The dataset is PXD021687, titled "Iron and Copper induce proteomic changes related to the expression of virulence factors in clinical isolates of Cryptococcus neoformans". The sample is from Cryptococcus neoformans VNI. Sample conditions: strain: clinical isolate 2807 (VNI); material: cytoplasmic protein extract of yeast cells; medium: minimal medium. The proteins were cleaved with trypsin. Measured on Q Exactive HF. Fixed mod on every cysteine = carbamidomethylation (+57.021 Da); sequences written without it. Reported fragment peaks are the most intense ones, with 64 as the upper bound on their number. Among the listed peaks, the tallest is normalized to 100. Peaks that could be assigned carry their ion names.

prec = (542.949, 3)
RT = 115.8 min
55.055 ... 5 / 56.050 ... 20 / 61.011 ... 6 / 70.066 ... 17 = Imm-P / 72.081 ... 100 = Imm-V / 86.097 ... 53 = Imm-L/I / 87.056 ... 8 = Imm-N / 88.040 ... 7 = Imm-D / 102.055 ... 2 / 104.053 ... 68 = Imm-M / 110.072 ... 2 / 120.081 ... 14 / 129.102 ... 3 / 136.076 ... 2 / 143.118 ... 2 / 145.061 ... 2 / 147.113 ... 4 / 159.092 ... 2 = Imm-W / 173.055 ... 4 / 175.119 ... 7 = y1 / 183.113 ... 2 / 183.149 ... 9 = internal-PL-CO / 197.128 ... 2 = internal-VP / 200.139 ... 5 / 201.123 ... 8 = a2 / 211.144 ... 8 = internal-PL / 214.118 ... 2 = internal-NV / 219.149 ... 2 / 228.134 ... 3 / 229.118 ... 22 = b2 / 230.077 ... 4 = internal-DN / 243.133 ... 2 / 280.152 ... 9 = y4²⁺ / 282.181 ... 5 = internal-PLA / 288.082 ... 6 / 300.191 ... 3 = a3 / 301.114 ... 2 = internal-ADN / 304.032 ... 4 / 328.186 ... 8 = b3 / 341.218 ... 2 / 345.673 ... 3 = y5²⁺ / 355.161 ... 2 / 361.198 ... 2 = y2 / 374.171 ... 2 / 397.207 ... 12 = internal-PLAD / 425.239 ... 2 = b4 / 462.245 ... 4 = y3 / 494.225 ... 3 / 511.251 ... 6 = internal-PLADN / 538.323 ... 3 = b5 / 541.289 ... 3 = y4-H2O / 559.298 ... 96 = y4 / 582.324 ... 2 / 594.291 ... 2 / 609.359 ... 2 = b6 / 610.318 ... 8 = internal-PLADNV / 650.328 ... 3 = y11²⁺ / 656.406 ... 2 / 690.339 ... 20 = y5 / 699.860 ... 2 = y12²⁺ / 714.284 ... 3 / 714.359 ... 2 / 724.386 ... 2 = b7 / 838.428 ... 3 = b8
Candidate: LDVPLADNVMPTWR, probability 99%
Explained intensity: 82%
Bond coverage: 12 of 13
Organism: Cryptococcus neoformans
Precursor neutral mass: 1625.825 Da